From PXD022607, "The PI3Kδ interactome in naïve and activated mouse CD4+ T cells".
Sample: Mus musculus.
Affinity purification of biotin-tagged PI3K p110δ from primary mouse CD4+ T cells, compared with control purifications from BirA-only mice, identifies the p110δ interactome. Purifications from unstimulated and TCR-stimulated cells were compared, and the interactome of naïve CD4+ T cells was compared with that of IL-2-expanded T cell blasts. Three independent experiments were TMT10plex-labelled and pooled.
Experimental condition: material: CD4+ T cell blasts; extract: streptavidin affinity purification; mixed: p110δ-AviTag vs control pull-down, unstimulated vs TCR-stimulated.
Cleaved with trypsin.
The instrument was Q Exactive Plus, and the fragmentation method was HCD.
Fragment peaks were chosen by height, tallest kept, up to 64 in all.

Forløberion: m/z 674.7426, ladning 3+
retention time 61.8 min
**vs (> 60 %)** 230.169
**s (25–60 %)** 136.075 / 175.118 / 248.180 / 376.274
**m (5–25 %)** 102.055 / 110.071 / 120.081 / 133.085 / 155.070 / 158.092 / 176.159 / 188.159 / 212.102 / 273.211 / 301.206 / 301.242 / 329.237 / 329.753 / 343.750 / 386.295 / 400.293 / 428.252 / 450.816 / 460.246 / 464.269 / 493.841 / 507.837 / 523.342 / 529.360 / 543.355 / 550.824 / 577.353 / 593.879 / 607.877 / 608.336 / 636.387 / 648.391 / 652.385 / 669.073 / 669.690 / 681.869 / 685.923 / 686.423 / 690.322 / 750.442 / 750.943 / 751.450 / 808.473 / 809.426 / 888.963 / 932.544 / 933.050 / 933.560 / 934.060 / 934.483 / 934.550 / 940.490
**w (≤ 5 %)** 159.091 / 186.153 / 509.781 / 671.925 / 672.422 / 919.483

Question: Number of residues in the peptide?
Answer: 12 residues long.

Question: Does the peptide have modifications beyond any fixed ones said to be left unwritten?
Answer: Yes (a TMT 6/10/11-plex tag on the N-terminus, a TMT 6/10/11-plex tag on K2 and a TMT 6/10/11-plex tag on K12).

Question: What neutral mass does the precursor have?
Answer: Neutral mass = 3 × (m/z − 1.00728) = 2021.206 Da.

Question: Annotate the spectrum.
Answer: {"102.055": "Imm-E", "120.081": "Imm-F", "230.169": "intact tag", "301.242": "a1", "329.237": "b1", "343.750": "b2 2+", "376.274": "y1", "400.293": "b3 2+", "450.816": "b4 2+", "507.837": "b5 2+", "523.342": "y2", "543.355": "b6 2+", "607.877": "b7 2+", "636.387": "b8 2+", "652.385": "y3", "669.073": "precursor-NH3 3+", "685.923": "b9 2+", "686.423": "b9 2+ iso1", "750.442": "b10 2+", "750.943": "b10 2+ iso1", "751.450": "y4", "808.473": "y5"}

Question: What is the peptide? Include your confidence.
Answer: [+229.1629]-VK[+229.1629]LTNAEGVEFK[+229.1629] (99%)

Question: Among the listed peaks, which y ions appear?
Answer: y1, y2, y3, y4 and y5.

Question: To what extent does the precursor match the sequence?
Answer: The theoretical value, m/z 674.7449, yields a relative error of -3.5 ppm.

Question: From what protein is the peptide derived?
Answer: Signal recognition particle subunit SRP72 (Srp72, F8VQC1), residues 286 to 297.

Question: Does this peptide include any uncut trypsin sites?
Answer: Yes, 1: after K2.